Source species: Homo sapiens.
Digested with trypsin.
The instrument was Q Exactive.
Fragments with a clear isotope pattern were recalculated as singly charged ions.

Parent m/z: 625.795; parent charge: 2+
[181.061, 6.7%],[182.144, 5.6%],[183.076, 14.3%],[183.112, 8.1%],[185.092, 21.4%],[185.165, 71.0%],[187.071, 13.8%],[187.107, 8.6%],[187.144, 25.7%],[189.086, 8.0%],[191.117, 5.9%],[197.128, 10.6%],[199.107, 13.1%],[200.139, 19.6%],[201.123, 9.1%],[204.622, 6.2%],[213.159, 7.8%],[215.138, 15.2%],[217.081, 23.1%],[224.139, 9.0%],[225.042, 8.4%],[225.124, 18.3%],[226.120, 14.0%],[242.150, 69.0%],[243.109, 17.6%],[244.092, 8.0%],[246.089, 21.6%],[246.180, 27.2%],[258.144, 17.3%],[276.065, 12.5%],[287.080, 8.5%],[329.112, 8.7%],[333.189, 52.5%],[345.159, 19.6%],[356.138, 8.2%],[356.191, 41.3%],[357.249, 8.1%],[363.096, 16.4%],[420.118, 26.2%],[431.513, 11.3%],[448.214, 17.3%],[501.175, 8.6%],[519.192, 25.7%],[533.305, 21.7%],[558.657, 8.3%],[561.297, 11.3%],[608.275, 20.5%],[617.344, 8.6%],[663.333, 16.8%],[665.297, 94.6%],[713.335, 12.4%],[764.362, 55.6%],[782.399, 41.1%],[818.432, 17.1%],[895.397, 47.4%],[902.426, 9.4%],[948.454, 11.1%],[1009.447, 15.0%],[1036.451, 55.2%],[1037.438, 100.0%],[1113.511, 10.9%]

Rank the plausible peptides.
IQNMVGSC[Carbamidomethyl]DVK (confidence 0.99)

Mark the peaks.
ion	m/z
b2-H2O	224.139
b2-NH3	225.124
b2	242.150
y2	246.180
internal-NMV	345.159
b3	356.191
internal-SC[Carbamidomethyl]D	363.096
internal-GSC[Carbamidomethyl]D	420.118
y5	608.275
y6	665.297
b7-NH3	713.335
y7	764.362
y8	895.397
y9	1009.447